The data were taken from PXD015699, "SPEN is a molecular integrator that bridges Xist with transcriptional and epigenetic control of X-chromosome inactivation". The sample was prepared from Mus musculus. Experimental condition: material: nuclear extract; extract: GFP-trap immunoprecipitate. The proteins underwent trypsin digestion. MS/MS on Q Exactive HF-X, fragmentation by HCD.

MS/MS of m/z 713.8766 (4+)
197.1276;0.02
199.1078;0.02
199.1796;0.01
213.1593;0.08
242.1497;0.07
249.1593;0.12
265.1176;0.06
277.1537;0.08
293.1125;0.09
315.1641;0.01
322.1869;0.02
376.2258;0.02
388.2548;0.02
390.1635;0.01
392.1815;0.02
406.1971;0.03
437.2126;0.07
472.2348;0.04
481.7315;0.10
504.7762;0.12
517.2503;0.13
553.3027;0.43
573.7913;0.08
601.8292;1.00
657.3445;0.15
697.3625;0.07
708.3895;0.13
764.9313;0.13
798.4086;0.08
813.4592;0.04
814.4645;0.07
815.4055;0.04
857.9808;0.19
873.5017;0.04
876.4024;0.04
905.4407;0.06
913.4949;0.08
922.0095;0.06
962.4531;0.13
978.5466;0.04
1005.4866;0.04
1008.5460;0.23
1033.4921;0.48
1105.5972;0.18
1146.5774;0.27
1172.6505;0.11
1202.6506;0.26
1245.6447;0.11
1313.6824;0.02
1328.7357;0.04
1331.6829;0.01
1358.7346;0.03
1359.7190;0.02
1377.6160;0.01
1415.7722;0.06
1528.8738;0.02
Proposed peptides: {"ALHDPLEEGALVLYEPPPLSAHDQLK": "almost certain"}
Modifications: none
Chemical formula: C130H202N32O40
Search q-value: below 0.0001
Protein match: DNA repair and recombination protein RAD54-like (Rad54l, P70270)
Position in protein: 108-133
Species: Mus musculus
Stretches of unproven order: A1-H3, P5-E8, P18-L19, S20-D23, Q24-K26
Assignments: {"213.1593": "internal LV", "242.1497": "internal QL", "249.1593": "internal LY-CO", "265.1176": "internal YE-CO", "277.1537": "internal LY", "293.1125": "internal YE", "322.1869": "b_3", "388.2548": "y_3", "390.1635": "internal YEP", "406.1971": "internal LYE", "437.2126": "b_4", "481.7315": "b_9(2+)", "504.7762": "y_9(2+)", "517.2503": "b_10(2+)", "553.3027": "y_10(2+)", "573.7913": "b_11(2+)", "601.8292": "y_11(2+)", "657.3445": "y_12-H2O(2+)", "798.4086": "y_7", "905.4407": "b_8", "962.4531": "b_9", "1008.5460": "y_9", "1033.4921": "b_10", "1105.5972": "y_10", "1146.5774": "b_11", "1202.6506": "y_11", "1245.6447": "b_12", "1313.6824": "y_12-H2O", "1331.6829": "y_12", "1358.7346": "b_13"}